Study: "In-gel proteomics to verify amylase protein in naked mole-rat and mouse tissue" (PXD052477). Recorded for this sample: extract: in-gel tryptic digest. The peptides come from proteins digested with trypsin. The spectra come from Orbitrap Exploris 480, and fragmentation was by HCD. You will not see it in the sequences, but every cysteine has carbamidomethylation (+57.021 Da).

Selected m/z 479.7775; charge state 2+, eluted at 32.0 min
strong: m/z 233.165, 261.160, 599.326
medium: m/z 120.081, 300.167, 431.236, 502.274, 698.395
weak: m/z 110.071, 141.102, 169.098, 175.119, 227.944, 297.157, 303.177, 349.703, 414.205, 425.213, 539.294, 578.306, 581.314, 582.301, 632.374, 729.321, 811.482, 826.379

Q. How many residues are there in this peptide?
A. 9 residues long.

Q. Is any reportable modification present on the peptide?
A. None to report.

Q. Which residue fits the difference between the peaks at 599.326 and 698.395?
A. Delta = 99.069; match: valine (V) (residue mass 99.068).

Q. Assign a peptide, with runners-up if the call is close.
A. FLVPAQGAR (confidence 99%)

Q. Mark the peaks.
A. [(120.08, "F immonium"), (141.10, "internal-PA-28"), (169.10, "internal-PA"), (175.12, "y_1"), (233.17, "a_2"), (261.16, "b_2"), (297.16, "internal-PAQ"), (300.17, "y_6^2"), (303.18, "y_3"), (349.70, "y_7^2"), (414.21, "y_4-17"), (425.21, "internal-PAQGA"), (431.24, "y_4"), (502.27, "y_5"), (582.30, "y_6-17"), (599.33, "y_6"), (698.40, "y_7"), (811.48, "y_8")]

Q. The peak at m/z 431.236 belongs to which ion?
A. For m/z 431.236, the assignment is y_4: the last 4 residues (QGAR), charge 1+.